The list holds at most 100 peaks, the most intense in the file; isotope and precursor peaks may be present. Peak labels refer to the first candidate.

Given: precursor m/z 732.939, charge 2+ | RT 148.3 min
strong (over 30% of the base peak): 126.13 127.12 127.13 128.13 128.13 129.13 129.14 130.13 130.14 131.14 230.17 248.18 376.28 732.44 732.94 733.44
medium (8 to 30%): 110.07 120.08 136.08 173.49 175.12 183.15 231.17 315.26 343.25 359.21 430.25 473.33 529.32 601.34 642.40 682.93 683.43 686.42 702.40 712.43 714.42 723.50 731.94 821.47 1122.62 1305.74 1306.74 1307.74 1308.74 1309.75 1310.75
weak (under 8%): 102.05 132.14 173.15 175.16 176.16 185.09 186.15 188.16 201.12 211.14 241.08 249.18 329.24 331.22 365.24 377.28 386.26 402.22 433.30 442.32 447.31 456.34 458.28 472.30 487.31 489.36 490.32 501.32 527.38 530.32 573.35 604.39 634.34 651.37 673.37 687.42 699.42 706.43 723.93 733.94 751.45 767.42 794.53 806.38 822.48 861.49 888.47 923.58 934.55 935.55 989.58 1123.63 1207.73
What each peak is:
m/z 376.28: y1 +K[TMT6plex]
m/z 604.39: y2 +K[Succinyl]
m/z 751.45: y3 +F
m/z 1122.62: y6 +EEI
m/z 343.25: b1 +[TMT6plex]-I
m/z 472.30: b2 +E
m/z 601.34: b3 +E
m/z 714.42: b4 +I
m/z 861.49: b5 +F
m/z 733.44: y3-H2O
m/z 315.26: a1
m/z 573.35: a3
m/z 723.93: parent-H2O(2+)
m/z 732.94: parent(2+)
m/z 102.05: Imm-E
m/z 120.08: Imm-F
m/z 230.17: tag ion
m/z 126.13: reporter
m/z 127.12: reporter
m/z 127.13: reporter
m/z 128.13: reporter
m/z 128.13: reporter
m/z 129.13: reporter
m/z 129.14: reporter
m/z 130.13: reporter
m/z 130.14: reporter
m/z 131.14: reporter
m/z 132.14: reporter isotope
m/z 231.17: tag ion isotope
m/z 377.28: y1 isotope
m/z 1123.63: y6 isotope
Call: [TMT6plex]-IEEIFK[Succinyl]K[TMT6plex] (prob. 0.90)
Modified residues: a TMT 6/10/11-plex tag on the N-terminus, succinylation on K6 and a TMT 6/10/11-plex tag on K7
Formula: C63[13C]8H115N11[15N]2O19
Calculated mass: 1463.8641 Da
Intensity explained: 62%
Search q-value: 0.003
Residues the ladder does not order: none

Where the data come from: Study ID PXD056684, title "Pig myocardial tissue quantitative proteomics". The sample derives from Sus scrofa domesticus. The sample was digested using trypsin. The instrument in this experiment was Orbitrap Fusion; ions were fragmented by HCD.